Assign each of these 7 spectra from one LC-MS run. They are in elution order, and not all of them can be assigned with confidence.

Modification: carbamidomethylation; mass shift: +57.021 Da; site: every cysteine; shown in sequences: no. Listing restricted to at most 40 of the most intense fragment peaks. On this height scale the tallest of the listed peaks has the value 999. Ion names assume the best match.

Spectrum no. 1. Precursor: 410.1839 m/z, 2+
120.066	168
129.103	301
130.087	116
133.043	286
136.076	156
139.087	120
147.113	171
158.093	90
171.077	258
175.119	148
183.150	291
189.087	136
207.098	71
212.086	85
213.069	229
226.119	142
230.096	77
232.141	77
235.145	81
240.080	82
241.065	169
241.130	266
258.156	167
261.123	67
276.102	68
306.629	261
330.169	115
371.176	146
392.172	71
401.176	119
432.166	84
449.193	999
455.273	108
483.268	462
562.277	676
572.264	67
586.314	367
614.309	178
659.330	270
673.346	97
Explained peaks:
mz,ion
175.119,y1 +R
232.141,y2 +G
392.172,y3 +C
449.193,y4 +G
371.176,b3 +LCP
158.093,y1-17
432.166,y4-17
401.176,prec-18^2
133.043,immonium C(cam)
Peptide call: LCPGCGR [25%]
Precursor neutral mass: 818.353 Da

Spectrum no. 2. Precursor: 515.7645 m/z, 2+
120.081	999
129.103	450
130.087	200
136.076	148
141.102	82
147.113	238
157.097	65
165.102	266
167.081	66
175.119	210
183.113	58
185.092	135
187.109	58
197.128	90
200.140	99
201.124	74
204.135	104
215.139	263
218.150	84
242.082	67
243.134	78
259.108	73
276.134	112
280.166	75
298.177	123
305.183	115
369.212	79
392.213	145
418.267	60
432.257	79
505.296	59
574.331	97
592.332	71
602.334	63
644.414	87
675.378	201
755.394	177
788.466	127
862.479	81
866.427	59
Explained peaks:
mz,ion
147.113,y1 +K
204.135,y2 +G
305.183,y3 +T
392.213,y4 +S
505.296,y5 +I
592.332,y6 +S
755.394,y7 +Y
276.134,b2 +FQ
129.103,y1-18
130.087,y1-17
187.109,y2-17
866.427,y8-17
259.108,b2-17
183.113,internal-SI-18
201.124,internal-SI
120.081,immonium F
136.076,immonium Y
Peptide call: FQYSISTGK [99%]
Modifications: none
Precursor neutral mass: 1029.514 Da
Residues the ladder does not order: F1-Q2

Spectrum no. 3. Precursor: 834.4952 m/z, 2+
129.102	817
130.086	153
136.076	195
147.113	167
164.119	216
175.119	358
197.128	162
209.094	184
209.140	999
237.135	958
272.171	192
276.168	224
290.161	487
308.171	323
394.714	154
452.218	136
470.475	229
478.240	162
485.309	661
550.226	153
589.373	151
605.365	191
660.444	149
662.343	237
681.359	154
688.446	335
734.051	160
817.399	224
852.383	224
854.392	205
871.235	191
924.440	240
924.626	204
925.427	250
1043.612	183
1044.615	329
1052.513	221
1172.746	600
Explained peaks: none made
Peptide call: unassigned
Precursor neutral mass: 1666.976 Da

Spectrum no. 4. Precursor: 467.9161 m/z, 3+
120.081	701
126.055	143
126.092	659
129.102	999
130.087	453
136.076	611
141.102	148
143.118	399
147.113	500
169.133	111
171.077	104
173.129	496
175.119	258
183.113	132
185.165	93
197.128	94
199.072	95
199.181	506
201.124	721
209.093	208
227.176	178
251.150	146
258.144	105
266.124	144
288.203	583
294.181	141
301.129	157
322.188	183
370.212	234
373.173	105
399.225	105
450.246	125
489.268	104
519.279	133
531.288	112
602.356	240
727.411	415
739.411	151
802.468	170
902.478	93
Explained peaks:
mz,ion
147.113,y1 +K
489.268,y4 +ENV
602.356,y5 +L
739.411,y6 +H
370.212,y6^2
902.478,y7 +Y
129.102,y1-18
130.087,y1-17
199.072,b2-18
258.144,internal-SLG
136.076,immonium Y
Peptide call: ESLGIYHLENVK [90%]
Modifications: none
Precursor neutral mass: 1400.726 Da
Residues the ladder does not order: E1-I5, E9-V11

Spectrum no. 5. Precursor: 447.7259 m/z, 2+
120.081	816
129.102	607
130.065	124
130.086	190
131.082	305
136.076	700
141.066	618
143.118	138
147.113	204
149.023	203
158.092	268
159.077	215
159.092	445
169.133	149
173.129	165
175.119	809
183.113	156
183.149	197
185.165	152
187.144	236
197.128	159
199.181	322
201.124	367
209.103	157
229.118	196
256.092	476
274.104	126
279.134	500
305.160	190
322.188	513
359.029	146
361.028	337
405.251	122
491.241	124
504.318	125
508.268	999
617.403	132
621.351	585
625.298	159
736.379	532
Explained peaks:
mz,ion
175.119,y1 +R
322.188,y2 +F
508.268,y3 +W
621.351,y4 +L
736.379,y5 +D
159.077,b2 +GT
274.104,b3 +D
158.092,y1-17
305.160,y2-17
491.241,y3-17
141.066,b2-18
256.092,b3-18
131.082,a2
201.124,internal-DL-28
229.118,internal-DL
120.081,immonium F
159.092,immonium W
Peptide call: GTDLWFR [95%]
Modifications: none
Precursor neutral mass: 893.437 Da
Residues the ladder does not order: G1-T2

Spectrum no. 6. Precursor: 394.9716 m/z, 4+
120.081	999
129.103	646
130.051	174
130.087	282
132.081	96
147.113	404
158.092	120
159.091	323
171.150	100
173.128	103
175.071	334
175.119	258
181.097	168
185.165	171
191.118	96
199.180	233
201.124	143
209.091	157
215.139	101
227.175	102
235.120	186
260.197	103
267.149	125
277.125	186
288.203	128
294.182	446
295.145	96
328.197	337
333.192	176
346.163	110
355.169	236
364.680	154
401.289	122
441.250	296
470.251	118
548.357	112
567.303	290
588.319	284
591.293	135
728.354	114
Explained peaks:
mz,ion
147.113,y1 +K
333.192,y2 +W
470.251,y3 +H
567.303,y4 +P
129.103,y1-18
130.087,y1-17
209.091,b2-18
159.091,immonium W
Peptide call: EPIVVTGWKPHWK [90%]
Modifications: none
Precursor neutral mass: 1575.857 Da
Residues the ladder does not order: E1-K9

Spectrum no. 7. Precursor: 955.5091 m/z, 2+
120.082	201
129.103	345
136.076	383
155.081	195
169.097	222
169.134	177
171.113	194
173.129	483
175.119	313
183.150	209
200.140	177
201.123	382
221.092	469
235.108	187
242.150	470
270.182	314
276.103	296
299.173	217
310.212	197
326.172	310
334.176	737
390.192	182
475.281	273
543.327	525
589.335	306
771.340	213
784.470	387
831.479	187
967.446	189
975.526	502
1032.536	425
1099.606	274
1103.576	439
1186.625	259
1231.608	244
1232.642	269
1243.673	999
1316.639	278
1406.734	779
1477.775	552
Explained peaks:
mz,ion
175.119,y1 +R
543.327,y5
784.470,y7 +QI
1099.606,y10 +SLD
1186.625,y11 +S
1243.673,y12 +G
1406.734,y13 +Y
1477.775,y14 +A
221.092,b2 +YG
334.176,b3 +L
155.081,internal-GP
171.113,internal-GL
173.129,internal-SL-28
201.123,internal-SL
235.108,internal-AY
242.150,internal-QI
270.182,internal-GLV
299.173,internal-QIG
136.076,immonium Y
Peptide call: YGLVAYGSSLDQIGPLTR [99%]
Modifications: none
Precursor neutral mass: 1909.004 Da
Residues the ladder does not order: Y1-G2, S9-D11, Q12-I13, G14-T17

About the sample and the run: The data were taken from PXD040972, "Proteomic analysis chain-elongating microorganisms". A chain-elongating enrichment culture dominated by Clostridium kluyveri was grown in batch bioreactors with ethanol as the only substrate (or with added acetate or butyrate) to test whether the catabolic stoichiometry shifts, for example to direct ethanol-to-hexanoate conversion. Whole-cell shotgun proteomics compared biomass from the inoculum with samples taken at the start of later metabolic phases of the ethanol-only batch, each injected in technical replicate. Experimental condition: organism: Clostridium kluyveri-dominated enrichment culture; material: cell pellet; medium: mineral medium. The protein sample was treated with trypsin for digestion. Recorded with HCD fragmentation (instrument: Q Exactive).